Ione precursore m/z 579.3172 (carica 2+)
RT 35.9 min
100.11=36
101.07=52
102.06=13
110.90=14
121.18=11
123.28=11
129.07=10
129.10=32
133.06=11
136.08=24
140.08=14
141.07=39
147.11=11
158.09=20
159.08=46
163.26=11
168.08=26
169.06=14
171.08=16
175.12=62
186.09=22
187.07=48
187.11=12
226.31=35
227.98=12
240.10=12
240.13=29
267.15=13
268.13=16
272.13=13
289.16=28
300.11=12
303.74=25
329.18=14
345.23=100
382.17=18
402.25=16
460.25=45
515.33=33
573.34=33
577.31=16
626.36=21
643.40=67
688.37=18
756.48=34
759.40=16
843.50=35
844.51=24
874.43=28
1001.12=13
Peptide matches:
1. ADQSIQLINR [99%]
Molecular formula: C48H84N16O17
Monoisotopic mass: 1156.6200 Da
Bonds covered: 8 of 9
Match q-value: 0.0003
Protein: Hulk, isoform F (hlk, E1JGY6)
Residues: 1016-1025
Organism: Drosophila melanogaster
Labelled peaks: y5 at 643.40 | y1 at 175.12 | imm Q at 101.07 | b2 at 187.07 | a2 at 159.08 | y7 at 843.50 | y6 at 756.48 | y4 at 515.33 | y2 at 289.16 | y5-NH3 at 626.36 | y1-NH3 at 158.09 | y3 at 402.25 | b2-H2O at 169.06 | int QSI at 329.18 | y2-NH3 at 272.13

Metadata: Taxon: Drosophila melanogaster. Pull-down of protein complexes from Drosophila adult head lysates with GFP-Trap agarose or GST antibody plus Protein A/G agarose; trypsin digestion; LC-MS/MS on Q Exactive; searched against UniProt Drosophila proteins. The sample: extract: affinity pull-down. Cleavage enzyme: trypsin. Fragmentation was carried out by HCD, with Q Exactive as the instrument.